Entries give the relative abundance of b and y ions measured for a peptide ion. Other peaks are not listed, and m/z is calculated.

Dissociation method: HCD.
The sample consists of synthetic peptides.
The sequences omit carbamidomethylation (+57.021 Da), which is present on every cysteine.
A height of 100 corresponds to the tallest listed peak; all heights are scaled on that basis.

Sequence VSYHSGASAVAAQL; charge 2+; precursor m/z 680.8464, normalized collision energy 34
1229.591	1% b13
1101.532	22% b12
1030.495	44% b11
959.458	67% b10
860.390	100% b9
789.353	23% b8
702.321	28% b7
631.283	7% b6
615.299	1% b13(2+)
574.262	16% b5
551.270	1% b12(2+)
515.751	11% b11(2+)
487.230	19% b4
480.233	22% b10(2+)
430.698	36% b9(2+)
402.235	3% y4
395.180	2% b8(2+)
331.198	8% y3
260.160	36% y2
187.108	2% b2
132.102	9% y1

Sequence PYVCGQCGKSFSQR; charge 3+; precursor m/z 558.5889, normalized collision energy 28
1154.537	3% y10
969.457	4% y8
809.426	4% y7
788.853	50% y13(2+)
752.405	2% y6
707.322	100% y12(2+)
705.302	2% b6
657.788	58% y11(2+)
624.310	14% y5
577.772	16% y10(2+)
569.244	2% b10(2+)
549.261	2% y9(2+)
537.278	5% y4
485.232	2% y8(2+)
390.210	3% y3
360.192	8% b3
261.123	30% b2
175.119	3% y1

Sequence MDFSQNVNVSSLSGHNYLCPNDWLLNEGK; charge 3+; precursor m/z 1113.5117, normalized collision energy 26
1473.196	12% y26(2+)
1429.680	19% y25(2+)
1365.651	53% y24(2+)
1345.620	38% y11
1308.629	41% y23(2+)
1259.095	100% y22(2+)
1202.073	28% y21(2+)
1185.590	72% y10
1152.539	78% y20(2+)
1109.023	19% y19(2+)
1077.473	9% b19(2+)
1035.456	9% b9
965.449	12% y16(2+)
859.467	22% y7
822.345	31% b7
723.277	12% b6
609.234	6% b5
560.304	31% y5
481.175	9% b4
447.220	28% y4
394.143	28% b3
247.075	62% b2
204.134	9% y2

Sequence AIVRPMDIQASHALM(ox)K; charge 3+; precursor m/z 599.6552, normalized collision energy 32
1182.630	7% b11
1095.598	7% b10
1024.561	10% b9
901.456	8% y8
896.502	39% b8
863.461	2% y15(2+)
825.926	12% b15(2+)
806.919	17% y14(2+)
783.418	100% b7
773.397	31% y7
757.384	3% y13(2+)
752.409	16% b14(2+)
702.360	22% y6
695.867	25% b13(2+)
679.334	4% y12(2+)
668.391	4% b6
660.348	12% b12(2+)
615.328	13% y5
548.303	6% b10(2+)
512.784	10% b9(2+)
507.774	12% y9(2+)
478.269	11% y4
451.232	5% y8(2+)
448.755	10% b8(2+)
440.298	5% b4
407.232	7% y3
392.213	9% b7(2+)
387.202	10% y7(2+)
351.684	7% y6(2+)
308.168	7% y5(2+)
294.148	7% y2
284.197	2% b3
185.128	14% b2
147.113	9% y1

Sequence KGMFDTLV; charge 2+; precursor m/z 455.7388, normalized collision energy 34
793.391	36% b7
680.307	80% b6
579.260	45% b5
464.233	21% b4
317.164	10% b3
231.170	18% y2
186.124	8% b2
118.086	100% y1

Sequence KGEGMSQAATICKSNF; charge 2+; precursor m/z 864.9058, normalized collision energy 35
1234.555	42% b12
1226.583	8% y11
1074.525	83% b11
1011.493	11% y9
961.441	100% b10
940.456	11% y8
869.419	19% y7
860.393	78% b9
789.356	58% b8
782.366	28% b15(2+)
768.371	19% y6
725.345	61% b14(2+)
718.319	50% b7
707.826	11% y13(2+)
655.287	72% y5
590.260	33% b6
503.228	50% b5
495.256	72% y4
481.224	22% b10(2+)
372.188	17% b4
367.161	8% y3
315.166	33% b3
280.129	17% y2
186.124	19% b2
166.086	8% y1

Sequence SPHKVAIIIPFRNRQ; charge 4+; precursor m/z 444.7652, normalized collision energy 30
846.520	2% b8
817.443	3% y6
733.436	4% b7
727.951	9% y12(2+)
663.904	20% y11(2+)
620.352	8% b6
614.370	31% y10(2+)
602.366	8% b11(2+)
578.851	29% y9(2+)
563.674	4% y14(3+)
531.323	25% y13(3+)
522.309	100% y8(2+)
485.637	3% y12(3+)
465.767	42% y7(2+)
450.246	2% b4
423.763	4% b8(2+)
417.220	2% y3
409.225	60% y6(2+)
367.221	6% b7(2+)
322.151	3% b3
310.679	4% b6(2+)
275.161	2% b5(2+)
273.152	2% y6(3+)
185.092	8% b2
147.076	7% y1

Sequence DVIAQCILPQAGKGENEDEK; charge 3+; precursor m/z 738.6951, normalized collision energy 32
1414.681	7% y13
1301.597	72% y12
1204.544	2% y11
1076.485	21% y10
1005.448	21% y9
1000.491	14% y18(2+)
948.427	8% y8
943.949	29% y17(2+)
908.431	18% y16(2+)
844.401	42% y15(2+)
820.332	21% y7
764.386	12% y14(2+)
707.844	32% y13(2+)
651.302	100% y12(2+)
634.268	9% y5
602.776	2% y11(2+)
503.228	2% y9(2+)
399.224	17% b4
391.182	6% y3
328.187	56% b3
276.155	23% y2
215.103	92% b2
147.113	7% y1

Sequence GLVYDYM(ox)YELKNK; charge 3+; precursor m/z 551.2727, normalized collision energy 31
1382.630	1% y10
1219.566	15% y9
1104.539	10% y8
941.476	14% y7
794.441	32% y6
741.353	48% y11(2+)
691.818	100% y10(2+)
631.377	11% y5
610.287	57% y9(2+)
552.773	42% y8(2+)
502.335	13% y4
471.242	5% y7(2+)
389.251	14% y3
270.181	16% b3
261.156	23% y2
171.113	44% b2
147.113	10% y1

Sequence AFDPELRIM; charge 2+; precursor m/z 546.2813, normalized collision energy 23
942.504	4% b8
873.450	65% y7
829.420	3% b7
758.423	100% y6
673.319	2% b6
661.370	4% y5
560.235	1% b5
532.328	5% y4
510.763	3% y8(2+)
471.756	3% b8(2+)
437.229	41% y7(2+)
419.243	6% y3
415.214	2% b7(2+)
379.715	60% y6(2+)
334.140	50% b3
263.142	4% y2
219.113	32% b2
150.058	5% y1

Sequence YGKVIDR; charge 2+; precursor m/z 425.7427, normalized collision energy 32
687.415	61% y6
630.393	18% y5
502.298	100% y4
448.255	10% b4
403.230	48% y3
349.187	6% b3
344.211	22% y6(2+)
315.700	16% y5(2+)
290.146	10% y2
221.092	4% b2
175.119	66% y1

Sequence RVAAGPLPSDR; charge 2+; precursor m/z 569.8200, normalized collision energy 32
982.532	34% y10
964.521	83% b10
883.463	25% y9
849.494	6% b9
812.426	10% y8
741.389	13% y7
684.367	7% y6
665.409	58% b7
474.231	12% y4
455.272	10% b5
398.251	4% b4
327.214	2% b3
290.146	2% y2
276.666	2% b6(2+)
256.177	2% b2
175.119	100% y1